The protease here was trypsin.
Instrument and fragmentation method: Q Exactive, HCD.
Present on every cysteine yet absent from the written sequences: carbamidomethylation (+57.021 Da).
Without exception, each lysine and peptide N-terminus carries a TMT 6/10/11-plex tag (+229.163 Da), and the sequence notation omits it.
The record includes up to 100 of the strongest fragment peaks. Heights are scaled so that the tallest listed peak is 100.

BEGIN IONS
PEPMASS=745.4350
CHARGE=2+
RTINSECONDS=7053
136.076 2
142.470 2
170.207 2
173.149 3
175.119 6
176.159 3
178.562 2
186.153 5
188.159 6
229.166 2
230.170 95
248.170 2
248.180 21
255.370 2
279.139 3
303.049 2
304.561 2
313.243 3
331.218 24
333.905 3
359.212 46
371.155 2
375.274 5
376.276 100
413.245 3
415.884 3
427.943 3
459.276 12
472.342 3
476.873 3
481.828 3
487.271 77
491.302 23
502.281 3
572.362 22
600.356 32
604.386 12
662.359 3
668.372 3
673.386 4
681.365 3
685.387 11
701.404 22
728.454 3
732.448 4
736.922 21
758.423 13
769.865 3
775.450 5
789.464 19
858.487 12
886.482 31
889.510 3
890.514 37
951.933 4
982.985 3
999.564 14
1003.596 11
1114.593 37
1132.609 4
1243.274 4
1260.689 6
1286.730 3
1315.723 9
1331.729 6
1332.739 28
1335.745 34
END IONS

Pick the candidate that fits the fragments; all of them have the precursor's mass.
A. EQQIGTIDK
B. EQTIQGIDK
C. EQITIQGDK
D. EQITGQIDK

Candidate D, EQITGQIDK.

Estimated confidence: 99%
Ion assignments: 376.276 is y1 +K; 491.302 is y2 +D; 604.386 is y3 +I; 732.448 is y4 +Q; 789.464 is y5 +G; 890.514 is y6 +T; 1003.596 is y7 +I; 359.212 is b1 +E; 487.271 is b2 +Q; 600.356 is b3 +I; 701.404 is b4 +T; 758.423 is b5 +G; 886.482 is b6 +Q; 999.564 is b7 +I; 1114.593 is b8 +D; 331.218 is a1; 459.276 is a2; 572.362 is a3; 858.487 is a6; 736.922 is parent-NH3^2+; 230.170 is whole tag